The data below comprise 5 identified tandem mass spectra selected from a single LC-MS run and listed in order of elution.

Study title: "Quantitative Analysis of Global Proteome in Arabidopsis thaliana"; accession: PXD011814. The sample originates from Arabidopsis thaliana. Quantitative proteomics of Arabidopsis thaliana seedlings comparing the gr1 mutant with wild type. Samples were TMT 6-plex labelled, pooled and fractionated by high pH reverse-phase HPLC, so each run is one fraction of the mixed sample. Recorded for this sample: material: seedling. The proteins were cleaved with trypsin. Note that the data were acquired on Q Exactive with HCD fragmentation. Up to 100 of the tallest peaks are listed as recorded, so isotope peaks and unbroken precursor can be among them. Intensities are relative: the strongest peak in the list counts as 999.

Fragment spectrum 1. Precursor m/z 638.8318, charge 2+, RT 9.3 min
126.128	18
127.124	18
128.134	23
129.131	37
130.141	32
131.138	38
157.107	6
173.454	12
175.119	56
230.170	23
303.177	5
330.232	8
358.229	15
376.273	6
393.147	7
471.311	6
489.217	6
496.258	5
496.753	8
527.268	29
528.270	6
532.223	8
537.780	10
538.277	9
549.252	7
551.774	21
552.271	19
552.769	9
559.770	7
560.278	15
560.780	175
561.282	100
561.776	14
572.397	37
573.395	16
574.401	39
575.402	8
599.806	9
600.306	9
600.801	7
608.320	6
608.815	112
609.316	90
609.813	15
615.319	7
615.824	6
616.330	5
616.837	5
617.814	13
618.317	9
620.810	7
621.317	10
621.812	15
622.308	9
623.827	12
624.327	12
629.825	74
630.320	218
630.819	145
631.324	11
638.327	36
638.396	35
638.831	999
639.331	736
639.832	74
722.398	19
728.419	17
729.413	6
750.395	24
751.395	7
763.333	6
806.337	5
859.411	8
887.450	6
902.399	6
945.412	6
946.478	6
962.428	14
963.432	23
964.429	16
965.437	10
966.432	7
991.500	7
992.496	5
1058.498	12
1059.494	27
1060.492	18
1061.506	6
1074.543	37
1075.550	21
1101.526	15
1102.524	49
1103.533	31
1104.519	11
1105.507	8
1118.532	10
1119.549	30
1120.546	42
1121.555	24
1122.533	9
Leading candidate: [+229.1629]-QLGAEHSQR + a sodium ion in place of a proton (+21.982 Da) (site open)
ID confidence: 90%
Fragment annotation:
reporter ion	126.128
reporter ion	127.124
reporter ion	128.134
reporter ion	129.131
reporter ion	130.141
reporter ion	131.138
y1-H2O	157.107
y1	175.119
whole tag	230.170
y2	303.177
a1	330.232
b1	358.229
b2	471.311
y4	527.268
y4 13C	528.270
b8 2+	551.774
b8 2+ 13C	552.271
b8 2+ 13C2	552.769
precursor-H2O 2+	629.825
precursor-NH3 2+	630.320
precursor-NH3 2+ 13C	630.819
precursor-NH3 2+ 13C2	631.324
precursor 2+	638.831
precursor 2+ 13C	639.331
precursor 2+ 13C2	639.832
a5	722.398
b5	750.395
b5 13C	751.395
y7	806.337
b6	887.450
y8-NH3	902.399
a8	1074.543
a8 13C	1075.550
b8	1102.524
b8 13C	1103.533

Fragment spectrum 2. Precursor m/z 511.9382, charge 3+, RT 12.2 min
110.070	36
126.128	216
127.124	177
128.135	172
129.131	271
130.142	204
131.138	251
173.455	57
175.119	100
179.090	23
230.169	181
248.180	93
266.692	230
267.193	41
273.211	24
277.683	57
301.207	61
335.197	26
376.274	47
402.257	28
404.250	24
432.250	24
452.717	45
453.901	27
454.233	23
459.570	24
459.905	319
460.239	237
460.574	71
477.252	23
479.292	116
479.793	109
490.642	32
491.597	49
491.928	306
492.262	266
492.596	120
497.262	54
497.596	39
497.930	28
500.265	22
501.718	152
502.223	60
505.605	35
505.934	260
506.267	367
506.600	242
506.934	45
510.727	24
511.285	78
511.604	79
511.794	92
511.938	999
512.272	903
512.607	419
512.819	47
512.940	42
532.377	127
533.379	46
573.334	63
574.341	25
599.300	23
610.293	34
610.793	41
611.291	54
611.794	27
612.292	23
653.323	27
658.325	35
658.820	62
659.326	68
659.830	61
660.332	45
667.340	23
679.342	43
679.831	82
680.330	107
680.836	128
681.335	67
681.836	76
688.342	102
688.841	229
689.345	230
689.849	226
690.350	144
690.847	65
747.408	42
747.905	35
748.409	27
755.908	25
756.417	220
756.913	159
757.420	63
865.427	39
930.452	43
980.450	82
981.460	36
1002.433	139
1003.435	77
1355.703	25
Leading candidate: [+229.1629]-TAYGNEDK[+229.1629]R + a sodium ion in place of a proton (+21.982 Da) (site open)
ID confidence: 90%
Fragment annotation:
reporter ion	126.128
reporter ion	127.124
reporter ion	128.135
reporter ion	129.131
reporter ion	130.142
reporter ion	131.138
y1	175.119
whole tag	230.169
y2 2+	266.692
y2 2+ 13C	267.193
y3 2+	335.197
b2	402.257
precursor-H2O 3+	505.934
precursor-NH3 3+	506.267
precursor-NH3 3+ 13C	506.600
precursor-NH3 3+ 13C2	506.934
precursor 3+	511.938
precursor 3+ 13C	512.272
precursor 3+ 13C2	512.607
precursor 3+ 13C3	512.940
y2	532.377
y2 13C	533.379
b6	865.427
b7	1002.433
b7 13C	1003.435

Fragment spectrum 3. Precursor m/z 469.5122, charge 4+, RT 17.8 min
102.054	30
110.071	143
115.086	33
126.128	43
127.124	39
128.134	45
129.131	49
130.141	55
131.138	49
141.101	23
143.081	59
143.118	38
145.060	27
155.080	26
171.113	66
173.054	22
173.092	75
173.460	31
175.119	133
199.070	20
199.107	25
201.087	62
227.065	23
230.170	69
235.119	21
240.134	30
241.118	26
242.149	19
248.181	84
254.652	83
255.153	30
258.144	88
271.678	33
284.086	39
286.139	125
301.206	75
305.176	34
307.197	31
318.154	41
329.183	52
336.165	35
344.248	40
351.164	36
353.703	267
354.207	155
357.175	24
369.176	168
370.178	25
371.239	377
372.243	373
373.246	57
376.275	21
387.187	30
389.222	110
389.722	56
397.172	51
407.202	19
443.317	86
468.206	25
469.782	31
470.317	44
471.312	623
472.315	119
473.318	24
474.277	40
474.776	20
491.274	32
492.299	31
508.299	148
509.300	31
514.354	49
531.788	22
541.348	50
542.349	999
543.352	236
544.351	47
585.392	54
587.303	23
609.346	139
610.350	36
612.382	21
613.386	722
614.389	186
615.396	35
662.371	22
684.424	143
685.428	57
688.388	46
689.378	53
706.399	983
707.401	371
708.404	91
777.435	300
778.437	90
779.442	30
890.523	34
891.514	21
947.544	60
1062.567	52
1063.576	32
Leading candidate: [+229.1629]-AAVAAAEN[+0.9840]GLAPTHPVR
ID confidence: 90%
Fragment annotation:
immonium E	102.054
immonium H	110.071
int(AA-CO)	115.086
reporter ion	126.128
reporter ion	127.124
reporter ion	128.134
reporter ion	129.131
reporter ion	130.141
reporter ion	131.138
int(AA)	143.081
int(AV-CO)	143.118
int(N[+0.9840]G-CO)	145.060
int(AV)	171.113
int(N[+0.9840]G)	173.054
int(AE-CO)	173.092
y1	175.119
int(PT)	199.107
int(AE)	201.087
whole tag	230.170
int(HP)	235.119
int(AVA)	242.149
y4 2+	254.652
y4 2+ 13C	255.153
int(N[+0.9840]GL)	286.139
b1	301.206
y5 2+	305.176
int(PTH-H2O)	318.154
int(PTH)	336.165
a2	344.248
y6 2+	353.703
y6 2+ 13C	354.207
int(N[+0.9840]GLA)	357.175
y3	371.239
y7 2+	389.222
y7 2+ 13C	389.722
int(APTH)	407.202
a3	443.317
b3	471.312
b3 13C	472.315
b3 13C2	473.318
y9 2+	474.277
y9 2+ 13C	474.776
y4-NH3	491.274
y4	508.299
y4 13C	509.300
a4	514.354
y10 2+	531.788
b4	542.349
b4 13C	543.352
b4 13C2	544.351
a5	585.392
y11-H2O 2+	587.303
y5	609.346
y5 13C	610.350
b5	613.386
b5 13C	614.389
b5 13C2	615.396
b6	684.424
b6 13C	685.428
y6-H2O	688.388
y6-NH3	689.378
y6	706.399
y6 13C	707.401
y6 13C2	708.404
y7	777.435
y7 13C	778.437
y7 13C2	779.442
y8	890.523
y9	947.544
y10	1062.567
y10 13C	1063.576

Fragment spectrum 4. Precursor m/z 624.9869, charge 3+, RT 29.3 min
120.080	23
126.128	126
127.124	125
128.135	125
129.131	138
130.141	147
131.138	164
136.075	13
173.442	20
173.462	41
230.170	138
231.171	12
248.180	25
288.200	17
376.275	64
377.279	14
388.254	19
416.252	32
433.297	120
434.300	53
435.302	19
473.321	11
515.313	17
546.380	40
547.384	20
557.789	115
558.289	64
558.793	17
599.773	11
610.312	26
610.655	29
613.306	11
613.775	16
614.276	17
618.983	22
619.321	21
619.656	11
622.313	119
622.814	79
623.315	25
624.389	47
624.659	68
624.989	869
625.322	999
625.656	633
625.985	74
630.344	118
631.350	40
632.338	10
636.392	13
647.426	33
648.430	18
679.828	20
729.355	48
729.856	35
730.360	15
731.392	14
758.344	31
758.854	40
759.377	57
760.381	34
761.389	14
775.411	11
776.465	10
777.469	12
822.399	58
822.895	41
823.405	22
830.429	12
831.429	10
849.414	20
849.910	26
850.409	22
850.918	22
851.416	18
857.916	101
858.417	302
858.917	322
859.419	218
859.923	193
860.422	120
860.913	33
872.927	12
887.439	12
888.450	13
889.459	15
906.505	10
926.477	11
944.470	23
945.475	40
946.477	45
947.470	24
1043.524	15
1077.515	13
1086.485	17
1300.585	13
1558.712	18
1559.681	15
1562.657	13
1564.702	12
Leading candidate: [+229.1629]-WVDEAGGMETLGK[+229.1629] + a sodium ion in place of a proton (+21.982 Da) (site open)
ID confidence: 90%
Fragment annotation:
reporter ion	126.128
reporter ion	127.124
reporter ion	128.135
reporter ion	129.131
reporter ion	130.141
reporter ion	131.138
whole tag	230.170
whole tag 13C	231.171
y1	376.275
y1 13C	377.279
a1	388.254
b1	416.252
y2	433.297
y2 13C	434.300
y2 13C2	435.302
b2	515.313
y3	546.380
y3 13C	547.384
y9 2+	557.789
y9 2+ 13C	558.289
y9 2+ 13C2	558.793
y10-H2O 2+	613.306
precursor-H2O 3+	618.983
precursor-H2O 3+ 13C	619.321
precursor-H2O 3+ 13C2	619.656
y10 2+	622.313
y10 2+ 13C	622.814
y10 2+ 13C2	623.315
precursor 3+	624.989
precursor 3+ 13C	625.322
precursor 3+ 13C2	625.656
precursor 3+ 13C3	625.985
b3	630.344
b3 13C	631.350
y4	647.426
y4 13C	648.430
y11 2+	679.828
y12 2+	729.355
y12 2+ 13C	729.856
y12 2+ 13C2	730.360
a4	731.392
b4	759.377
b4 13C	760.381
b4 13C2	761.389
b5	830.429
b5 13C	831.429
b6	887.439
b6 13C	888.450
b6 13C2	889.459
b7	944.470
y8	1043.524

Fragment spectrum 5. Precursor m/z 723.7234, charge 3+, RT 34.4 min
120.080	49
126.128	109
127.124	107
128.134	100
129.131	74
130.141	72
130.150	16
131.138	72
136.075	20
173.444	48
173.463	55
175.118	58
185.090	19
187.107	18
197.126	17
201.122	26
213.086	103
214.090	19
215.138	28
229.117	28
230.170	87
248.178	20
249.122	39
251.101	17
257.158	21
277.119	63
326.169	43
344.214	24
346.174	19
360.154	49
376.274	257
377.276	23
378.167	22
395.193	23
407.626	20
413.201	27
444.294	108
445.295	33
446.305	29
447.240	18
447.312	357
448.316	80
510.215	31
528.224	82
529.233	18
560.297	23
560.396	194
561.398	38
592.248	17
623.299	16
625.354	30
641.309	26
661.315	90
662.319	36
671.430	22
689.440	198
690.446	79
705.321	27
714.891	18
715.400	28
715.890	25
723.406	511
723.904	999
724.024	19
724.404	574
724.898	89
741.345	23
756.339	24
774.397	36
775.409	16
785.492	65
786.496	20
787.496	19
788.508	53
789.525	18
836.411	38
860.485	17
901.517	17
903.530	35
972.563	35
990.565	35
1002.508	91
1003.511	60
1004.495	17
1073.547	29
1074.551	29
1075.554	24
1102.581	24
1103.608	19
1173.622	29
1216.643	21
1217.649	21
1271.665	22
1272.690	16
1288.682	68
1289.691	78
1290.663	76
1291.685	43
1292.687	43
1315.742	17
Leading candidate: FETLSYLPDLSDVELAK[+229.1629]
ID confidence: 99%
Fragment annotation:
immonium F	120.080
reporter ion	126.128
reporter ion	127.124
reporter ion	128.134
reporter ion	129.131
reporter ion	130.141
reporter ion	131.138
immonium Y	136.075
whole tag	230.170
a2	249.122
b2	277.119
int(LPD)	326.169
b3-H2O	360.154
y1	376.274
y1 13C	377.276
b3	378.167
int(PDLS)	413.201
y2	447.312
y2 13C	448.316
y3	560.396
y3 13C	561.398
y4-H2O	671.430
y4	689.440
y4 13C	690.446
b6	741.345
y5	788.508
b7-H2O	836.411
y6	903.530
y7-H2O	972.563
y7	990.565
y10	1315.742